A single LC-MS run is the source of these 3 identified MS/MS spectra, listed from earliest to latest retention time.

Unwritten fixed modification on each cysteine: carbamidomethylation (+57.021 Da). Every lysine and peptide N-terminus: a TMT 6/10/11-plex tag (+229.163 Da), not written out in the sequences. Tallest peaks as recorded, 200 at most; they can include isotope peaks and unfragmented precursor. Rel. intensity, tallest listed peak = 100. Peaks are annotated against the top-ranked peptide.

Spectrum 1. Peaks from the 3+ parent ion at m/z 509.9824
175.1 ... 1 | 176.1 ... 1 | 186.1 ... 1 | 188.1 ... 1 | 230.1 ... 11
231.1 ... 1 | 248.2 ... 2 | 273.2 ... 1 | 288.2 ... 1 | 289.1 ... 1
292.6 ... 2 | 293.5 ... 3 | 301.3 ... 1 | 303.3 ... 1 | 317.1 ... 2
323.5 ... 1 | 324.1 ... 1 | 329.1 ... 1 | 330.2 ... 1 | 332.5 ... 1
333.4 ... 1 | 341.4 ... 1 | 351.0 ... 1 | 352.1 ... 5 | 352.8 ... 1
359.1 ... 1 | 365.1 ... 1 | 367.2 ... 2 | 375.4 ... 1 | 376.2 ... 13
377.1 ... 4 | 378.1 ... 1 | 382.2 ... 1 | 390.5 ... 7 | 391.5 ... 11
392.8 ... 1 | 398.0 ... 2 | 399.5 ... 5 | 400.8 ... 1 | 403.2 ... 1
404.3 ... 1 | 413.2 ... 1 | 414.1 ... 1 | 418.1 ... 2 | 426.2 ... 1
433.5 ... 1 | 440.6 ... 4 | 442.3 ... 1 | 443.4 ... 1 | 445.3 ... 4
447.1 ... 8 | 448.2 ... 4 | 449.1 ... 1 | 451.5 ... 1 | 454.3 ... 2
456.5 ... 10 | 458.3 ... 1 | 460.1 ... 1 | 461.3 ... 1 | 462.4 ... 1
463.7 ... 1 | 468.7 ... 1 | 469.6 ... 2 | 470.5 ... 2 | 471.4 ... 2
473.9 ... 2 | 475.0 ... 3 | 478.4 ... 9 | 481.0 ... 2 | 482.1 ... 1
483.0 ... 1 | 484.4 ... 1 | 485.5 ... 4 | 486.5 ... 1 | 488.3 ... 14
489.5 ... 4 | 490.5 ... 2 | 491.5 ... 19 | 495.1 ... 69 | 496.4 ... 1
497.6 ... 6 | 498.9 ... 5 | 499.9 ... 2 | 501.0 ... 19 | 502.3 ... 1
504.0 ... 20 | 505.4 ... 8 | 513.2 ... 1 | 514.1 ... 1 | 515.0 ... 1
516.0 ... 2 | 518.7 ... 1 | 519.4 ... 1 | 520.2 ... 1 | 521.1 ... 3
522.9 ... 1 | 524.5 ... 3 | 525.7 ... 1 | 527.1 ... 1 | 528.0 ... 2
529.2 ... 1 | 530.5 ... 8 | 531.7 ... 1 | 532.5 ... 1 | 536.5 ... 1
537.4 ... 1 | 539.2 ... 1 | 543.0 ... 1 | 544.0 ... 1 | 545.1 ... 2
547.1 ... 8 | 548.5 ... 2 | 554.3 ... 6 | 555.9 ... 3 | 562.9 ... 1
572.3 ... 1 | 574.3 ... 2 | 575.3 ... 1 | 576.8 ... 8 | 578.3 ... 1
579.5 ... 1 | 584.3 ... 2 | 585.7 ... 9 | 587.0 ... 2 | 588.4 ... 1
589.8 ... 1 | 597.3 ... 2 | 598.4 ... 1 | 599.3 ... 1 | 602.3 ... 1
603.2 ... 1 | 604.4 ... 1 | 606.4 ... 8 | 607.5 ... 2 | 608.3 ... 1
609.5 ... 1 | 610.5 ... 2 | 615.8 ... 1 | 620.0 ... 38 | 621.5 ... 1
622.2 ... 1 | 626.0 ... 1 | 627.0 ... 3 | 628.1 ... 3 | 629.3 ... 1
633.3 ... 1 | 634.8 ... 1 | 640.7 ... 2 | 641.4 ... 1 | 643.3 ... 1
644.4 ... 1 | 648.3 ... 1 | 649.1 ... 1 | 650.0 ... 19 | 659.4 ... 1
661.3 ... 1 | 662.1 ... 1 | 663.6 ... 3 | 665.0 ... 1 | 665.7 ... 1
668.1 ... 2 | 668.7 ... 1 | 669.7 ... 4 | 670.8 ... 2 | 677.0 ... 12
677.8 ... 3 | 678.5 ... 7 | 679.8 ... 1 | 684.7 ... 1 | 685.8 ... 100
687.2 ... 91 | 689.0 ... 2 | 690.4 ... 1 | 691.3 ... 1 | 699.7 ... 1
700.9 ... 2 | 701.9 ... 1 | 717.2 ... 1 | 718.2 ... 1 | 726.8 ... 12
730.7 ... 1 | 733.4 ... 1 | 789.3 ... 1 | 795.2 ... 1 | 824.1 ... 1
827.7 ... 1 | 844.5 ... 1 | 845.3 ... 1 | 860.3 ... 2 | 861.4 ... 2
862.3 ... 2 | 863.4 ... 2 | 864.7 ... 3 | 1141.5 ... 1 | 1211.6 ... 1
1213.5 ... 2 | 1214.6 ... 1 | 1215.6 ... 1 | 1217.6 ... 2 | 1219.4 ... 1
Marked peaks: precursor-H2O+++ at 504.0, y4++ at 491.5, y1 at 376.2, b6++ at 576.8, y6++ at 606.4, y1 13C at 377.1, y5++ at 555.9, b1 at 317.1
Peptide: STETFKK
Match confidence: highly likely

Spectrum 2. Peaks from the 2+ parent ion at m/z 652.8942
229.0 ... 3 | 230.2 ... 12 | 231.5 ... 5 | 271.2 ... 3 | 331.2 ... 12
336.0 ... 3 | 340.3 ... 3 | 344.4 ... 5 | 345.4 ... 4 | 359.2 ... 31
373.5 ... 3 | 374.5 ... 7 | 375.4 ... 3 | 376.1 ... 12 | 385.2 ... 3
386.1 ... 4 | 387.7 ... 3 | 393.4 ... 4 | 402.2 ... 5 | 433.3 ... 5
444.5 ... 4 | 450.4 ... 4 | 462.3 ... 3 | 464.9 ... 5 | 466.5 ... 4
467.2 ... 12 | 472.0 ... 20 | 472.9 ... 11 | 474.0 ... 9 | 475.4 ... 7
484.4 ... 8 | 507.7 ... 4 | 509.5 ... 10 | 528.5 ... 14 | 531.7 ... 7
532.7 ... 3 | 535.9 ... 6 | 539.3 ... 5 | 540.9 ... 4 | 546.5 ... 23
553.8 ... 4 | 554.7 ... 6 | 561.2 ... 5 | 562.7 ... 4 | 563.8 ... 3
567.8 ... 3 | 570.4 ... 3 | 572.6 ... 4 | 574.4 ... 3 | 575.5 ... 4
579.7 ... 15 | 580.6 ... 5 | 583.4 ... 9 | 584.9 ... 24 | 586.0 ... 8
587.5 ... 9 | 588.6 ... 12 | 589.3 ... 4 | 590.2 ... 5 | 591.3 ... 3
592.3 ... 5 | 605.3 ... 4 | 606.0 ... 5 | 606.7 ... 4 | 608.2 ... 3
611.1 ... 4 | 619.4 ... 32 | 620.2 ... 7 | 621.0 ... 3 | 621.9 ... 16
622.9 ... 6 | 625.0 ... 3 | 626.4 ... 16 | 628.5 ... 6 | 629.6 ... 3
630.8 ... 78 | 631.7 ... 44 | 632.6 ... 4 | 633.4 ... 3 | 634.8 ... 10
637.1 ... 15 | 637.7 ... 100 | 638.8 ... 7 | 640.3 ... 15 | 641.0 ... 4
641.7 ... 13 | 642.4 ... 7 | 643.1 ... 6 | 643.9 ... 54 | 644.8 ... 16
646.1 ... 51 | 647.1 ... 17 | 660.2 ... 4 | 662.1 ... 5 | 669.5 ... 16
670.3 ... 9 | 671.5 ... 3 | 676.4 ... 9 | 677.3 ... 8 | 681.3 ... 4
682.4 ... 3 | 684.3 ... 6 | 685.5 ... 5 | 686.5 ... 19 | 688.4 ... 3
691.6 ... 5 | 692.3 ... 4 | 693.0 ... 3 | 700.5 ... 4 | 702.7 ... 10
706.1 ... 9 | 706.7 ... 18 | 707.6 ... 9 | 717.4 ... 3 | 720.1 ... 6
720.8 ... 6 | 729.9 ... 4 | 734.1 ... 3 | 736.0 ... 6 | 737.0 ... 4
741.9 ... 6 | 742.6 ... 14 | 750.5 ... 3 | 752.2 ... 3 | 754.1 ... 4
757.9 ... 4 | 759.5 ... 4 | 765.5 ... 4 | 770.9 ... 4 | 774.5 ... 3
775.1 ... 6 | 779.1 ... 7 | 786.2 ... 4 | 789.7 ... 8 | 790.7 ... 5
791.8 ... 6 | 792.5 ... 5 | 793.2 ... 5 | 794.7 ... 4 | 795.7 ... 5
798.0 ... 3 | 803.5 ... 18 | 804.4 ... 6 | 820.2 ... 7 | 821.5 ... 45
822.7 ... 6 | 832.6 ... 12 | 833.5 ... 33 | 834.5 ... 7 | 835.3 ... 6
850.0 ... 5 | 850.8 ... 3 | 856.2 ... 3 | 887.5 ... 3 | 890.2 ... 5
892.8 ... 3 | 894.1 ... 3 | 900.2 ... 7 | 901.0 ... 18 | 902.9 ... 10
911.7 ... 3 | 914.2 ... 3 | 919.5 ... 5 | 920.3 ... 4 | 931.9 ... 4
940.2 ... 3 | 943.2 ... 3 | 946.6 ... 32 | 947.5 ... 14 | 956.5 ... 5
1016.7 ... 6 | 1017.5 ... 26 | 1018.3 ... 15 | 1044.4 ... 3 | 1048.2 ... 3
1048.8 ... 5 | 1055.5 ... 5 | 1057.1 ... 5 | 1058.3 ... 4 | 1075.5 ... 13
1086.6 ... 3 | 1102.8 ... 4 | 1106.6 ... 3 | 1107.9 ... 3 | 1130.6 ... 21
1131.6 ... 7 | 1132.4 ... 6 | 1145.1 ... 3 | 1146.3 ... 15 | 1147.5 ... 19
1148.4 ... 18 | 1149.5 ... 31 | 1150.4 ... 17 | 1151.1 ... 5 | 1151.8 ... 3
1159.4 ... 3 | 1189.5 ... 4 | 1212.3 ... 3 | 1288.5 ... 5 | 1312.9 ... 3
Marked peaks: precursor-H2O++ at 643.9, b5 at 821.5, y7 at 833.5, b3 at 619.4, y8 at 946.6, b1 at 359.2, b7 at 1017.5, b8 at 1130.6, y6 at 686.5, b5-H2O at 803.5, b7 13C at 1018.3, y8 13C at 947.5, a1 at 331.2, y4 at 484.4, y7 13C at 834.5, b3 13C at 620.2, b8 13C at 1131.6, b5-H2O 13C at 804.4, y2-NH3 at 271.2
Peptide: ELFTTPVLR
Match confidence: almost certain

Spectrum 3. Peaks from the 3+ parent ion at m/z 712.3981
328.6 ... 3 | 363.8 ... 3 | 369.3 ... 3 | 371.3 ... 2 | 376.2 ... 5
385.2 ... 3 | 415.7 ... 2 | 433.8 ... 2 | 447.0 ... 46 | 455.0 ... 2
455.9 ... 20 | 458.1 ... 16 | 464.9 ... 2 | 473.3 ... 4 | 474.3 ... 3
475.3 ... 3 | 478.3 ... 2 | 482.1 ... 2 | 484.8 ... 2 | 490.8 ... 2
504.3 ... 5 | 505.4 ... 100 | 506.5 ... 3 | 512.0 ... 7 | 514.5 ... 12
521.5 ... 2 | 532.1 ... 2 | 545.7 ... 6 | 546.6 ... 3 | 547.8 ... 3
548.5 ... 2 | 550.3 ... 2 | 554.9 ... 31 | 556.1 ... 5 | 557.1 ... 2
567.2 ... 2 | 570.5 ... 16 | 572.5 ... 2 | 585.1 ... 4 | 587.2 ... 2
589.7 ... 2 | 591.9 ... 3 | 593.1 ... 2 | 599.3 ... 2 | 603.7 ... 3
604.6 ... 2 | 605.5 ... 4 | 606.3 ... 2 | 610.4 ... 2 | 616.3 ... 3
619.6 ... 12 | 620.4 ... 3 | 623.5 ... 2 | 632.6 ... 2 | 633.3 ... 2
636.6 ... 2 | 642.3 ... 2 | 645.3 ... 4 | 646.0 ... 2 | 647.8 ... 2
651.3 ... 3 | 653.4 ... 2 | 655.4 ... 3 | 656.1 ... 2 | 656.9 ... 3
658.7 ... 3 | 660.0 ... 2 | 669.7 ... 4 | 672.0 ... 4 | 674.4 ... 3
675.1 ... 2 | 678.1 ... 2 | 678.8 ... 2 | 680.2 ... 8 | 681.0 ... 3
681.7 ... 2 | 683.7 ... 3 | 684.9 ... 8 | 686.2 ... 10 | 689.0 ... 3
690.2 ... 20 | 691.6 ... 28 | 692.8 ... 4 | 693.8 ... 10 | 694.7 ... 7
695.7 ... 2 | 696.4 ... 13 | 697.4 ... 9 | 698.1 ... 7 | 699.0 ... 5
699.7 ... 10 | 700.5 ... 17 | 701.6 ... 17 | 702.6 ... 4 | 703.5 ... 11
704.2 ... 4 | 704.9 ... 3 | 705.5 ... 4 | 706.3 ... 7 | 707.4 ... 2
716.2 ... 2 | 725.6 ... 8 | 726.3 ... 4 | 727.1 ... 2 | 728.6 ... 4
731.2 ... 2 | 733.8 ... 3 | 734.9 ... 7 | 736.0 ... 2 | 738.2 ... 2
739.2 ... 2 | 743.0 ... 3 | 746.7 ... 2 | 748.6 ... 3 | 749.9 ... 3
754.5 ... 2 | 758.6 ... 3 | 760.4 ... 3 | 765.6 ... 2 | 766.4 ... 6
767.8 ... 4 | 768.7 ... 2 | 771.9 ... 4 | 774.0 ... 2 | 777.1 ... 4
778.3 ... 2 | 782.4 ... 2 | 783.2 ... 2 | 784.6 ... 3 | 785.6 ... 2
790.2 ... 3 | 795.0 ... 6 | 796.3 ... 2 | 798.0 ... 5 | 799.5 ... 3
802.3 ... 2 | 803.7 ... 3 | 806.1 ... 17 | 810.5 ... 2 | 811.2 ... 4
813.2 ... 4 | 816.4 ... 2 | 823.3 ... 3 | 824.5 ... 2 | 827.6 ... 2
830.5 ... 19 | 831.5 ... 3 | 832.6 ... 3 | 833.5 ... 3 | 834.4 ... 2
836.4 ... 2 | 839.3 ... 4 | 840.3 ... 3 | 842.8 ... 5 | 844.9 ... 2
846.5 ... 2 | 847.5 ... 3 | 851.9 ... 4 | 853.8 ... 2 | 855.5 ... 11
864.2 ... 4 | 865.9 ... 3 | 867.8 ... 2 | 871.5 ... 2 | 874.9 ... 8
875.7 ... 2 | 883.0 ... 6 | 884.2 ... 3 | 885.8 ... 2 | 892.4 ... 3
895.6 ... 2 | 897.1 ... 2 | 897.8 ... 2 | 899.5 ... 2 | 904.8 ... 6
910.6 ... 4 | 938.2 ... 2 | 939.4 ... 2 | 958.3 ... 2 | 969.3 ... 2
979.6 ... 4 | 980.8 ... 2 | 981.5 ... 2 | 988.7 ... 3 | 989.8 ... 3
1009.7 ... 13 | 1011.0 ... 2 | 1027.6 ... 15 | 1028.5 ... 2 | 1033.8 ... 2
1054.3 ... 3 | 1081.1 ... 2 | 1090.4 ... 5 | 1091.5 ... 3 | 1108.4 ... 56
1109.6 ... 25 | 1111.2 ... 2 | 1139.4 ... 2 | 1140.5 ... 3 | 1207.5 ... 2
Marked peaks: b9-H2O++ at 505.4, y10 at 1108.4, y10++ at 554.9, y10 13C at 1109.6, b15-H2O++ at 830.5, y4 at 458.1, b9 at 1027.6, y13-H2O++ at 696.4, b9++ at 514.5, b12++ at 680.2, b9 13C at 1028.5
Peptide: LAAAVATTVPFSATM(+15.99)SPVR
Match confidence: almost certain

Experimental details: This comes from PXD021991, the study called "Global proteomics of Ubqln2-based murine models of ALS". The study's record names Homo sapiens and Mus musculus. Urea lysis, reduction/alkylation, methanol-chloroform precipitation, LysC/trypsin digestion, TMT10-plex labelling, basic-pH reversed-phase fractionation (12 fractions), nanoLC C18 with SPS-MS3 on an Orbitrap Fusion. Recorded for this sample: material: hippocampus; tmt channels: Ubqln2 knockout and wild type littermates mixed; method: TMT10-plex SPS-MS3, Orbitrap Fusion; fraction: 1. Digestion enzyme: trypsin. Fragment ions were generated by CID. The fragment scans are low resolution (about ±0.5 m/z).